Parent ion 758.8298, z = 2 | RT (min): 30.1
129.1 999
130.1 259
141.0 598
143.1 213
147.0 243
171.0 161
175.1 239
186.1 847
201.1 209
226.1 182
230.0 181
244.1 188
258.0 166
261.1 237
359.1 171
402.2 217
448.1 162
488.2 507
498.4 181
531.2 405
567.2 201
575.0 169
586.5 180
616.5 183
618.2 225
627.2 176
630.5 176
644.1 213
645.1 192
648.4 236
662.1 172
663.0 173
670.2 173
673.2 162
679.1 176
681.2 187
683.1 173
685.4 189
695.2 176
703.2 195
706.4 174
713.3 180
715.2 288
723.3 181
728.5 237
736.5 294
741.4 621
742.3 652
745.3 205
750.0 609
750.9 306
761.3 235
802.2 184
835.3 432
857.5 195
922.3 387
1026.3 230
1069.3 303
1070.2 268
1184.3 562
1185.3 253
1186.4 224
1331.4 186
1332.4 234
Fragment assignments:
| m/z | ion |
|---|---|
| 129.1 | y1-H2O |
| 186.1 | b1 |
| 750.0 | parent-H2O^2 |
| 1184.3 | y11 |
| 835.3 | y8 |
| 922.3 | y9 |
| 1069.3 | y10 |
| 1185.3 | y11 isotope |
| 147.0 | y1 |
| 261.1 | y2 |
| 618.2 | y6 |
| 567.2 | a4 |
| 244.1 | y2-NH3 |
| 1331.4 | y12 |
| 448.1 | b3 |
Sequence: (+57.02)-KFDFSGC(+57.02)GGNENK
Conf.: likely, 65%
Other candidates: K(+57.02)FDFSGC(+57.02)GGNENK (long shot, 20%)
Source protein: Uncharacterized protein (A0A913YQI2) | Position in protein: 486-498 | Taxon: Exaiptasia diaphana

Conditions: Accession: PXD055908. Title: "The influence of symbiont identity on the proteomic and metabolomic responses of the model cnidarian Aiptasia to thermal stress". Organism: Exaiptasia diaphana. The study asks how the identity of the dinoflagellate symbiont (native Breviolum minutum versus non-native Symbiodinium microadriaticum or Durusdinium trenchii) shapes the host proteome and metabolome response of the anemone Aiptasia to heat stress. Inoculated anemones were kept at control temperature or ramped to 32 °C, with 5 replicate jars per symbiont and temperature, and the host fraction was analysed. The sample: material: host tissue fraction (symbionts removed). Peptides were produced with trypsin as the protease. Data were collected with HCD fragmentation on Orbitrap Fusion Lumos. Expect fragment mass errors of up to 0.5 m/z.